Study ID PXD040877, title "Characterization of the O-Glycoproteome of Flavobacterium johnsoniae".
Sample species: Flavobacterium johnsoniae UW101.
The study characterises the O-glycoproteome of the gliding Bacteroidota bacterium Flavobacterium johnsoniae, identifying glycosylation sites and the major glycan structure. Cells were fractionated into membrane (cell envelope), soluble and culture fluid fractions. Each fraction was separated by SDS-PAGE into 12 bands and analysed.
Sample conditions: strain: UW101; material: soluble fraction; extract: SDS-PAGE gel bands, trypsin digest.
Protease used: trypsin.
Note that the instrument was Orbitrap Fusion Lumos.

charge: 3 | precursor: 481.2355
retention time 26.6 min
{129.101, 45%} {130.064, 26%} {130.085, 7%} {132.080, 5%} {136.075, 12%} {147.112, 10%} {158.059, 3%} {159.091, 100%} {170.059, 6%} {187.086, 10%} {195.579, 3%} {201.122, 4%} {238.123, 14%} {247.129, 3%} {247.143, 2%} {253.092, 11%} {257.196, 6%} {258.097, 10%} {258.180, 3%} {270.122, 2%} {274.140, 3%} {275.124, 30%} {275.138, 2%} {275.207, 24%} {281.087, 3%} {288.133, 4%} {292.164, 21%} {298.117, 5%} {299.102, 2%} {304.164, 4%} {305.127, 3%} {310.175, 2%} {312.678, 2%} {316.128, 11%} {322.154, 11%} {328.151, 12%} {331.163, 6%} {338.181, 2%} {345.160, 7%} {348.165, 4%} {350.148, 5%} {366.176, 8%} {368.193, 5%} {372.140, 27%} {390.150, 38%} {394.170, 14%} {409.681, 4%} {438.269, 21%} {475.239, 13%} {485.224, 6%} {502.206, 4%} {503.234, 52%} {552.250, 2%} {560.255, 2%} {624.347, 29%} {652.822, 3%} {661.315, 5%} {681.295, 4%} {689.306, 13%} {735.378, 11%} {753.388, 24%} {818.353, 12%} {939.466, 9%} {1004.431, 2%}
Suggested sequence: HHDIWEWYKK 99%
Theoretical neutral mass: 1440.6939 Da | Explained intensity: 81% | Stretches of unproven order: none
Matched peaks: 147.11 = y1, 275.21 = y2, 438.27 = y3, 624.35 = y4, 312.68 = y4^2, 753.39 = y5, 939.47 = y6, 652.82 = y9^2, 275.12 = b2, 390.15 = b3, 195.58 = b3^2, 503.23 = b4, 689.31 = b5, 345.16 = b5^2, 818.35 = b6, 409.68 = b6^2, 1004.43 = b7, 129.10 = y1-H2O, 130.09 = y1-NH3, 257.20 = y2-H2O, 258.18 = y2-NH3, 304.16 = y4-NH3^2, 735.38 = y5-H2O, 368.19 = y5-H2O^2, 372.14 = b3-H2O, 485.22 = b4-H2O, 247.13 = a2, 475.24 = a4, 661.32 = a5, 253.09 = int(HD), 288.13 = int(WE-CO), 292.16 = int(YK), 298.12 = int(WE-H2O), 316.13 = int(WE), 322.15 = int(WY-CO), 350.15 = int(WY), 366.18 = int(HDI), 502.21 = int(WEW), 136.08 = immonium Y, 159.09 = immonium W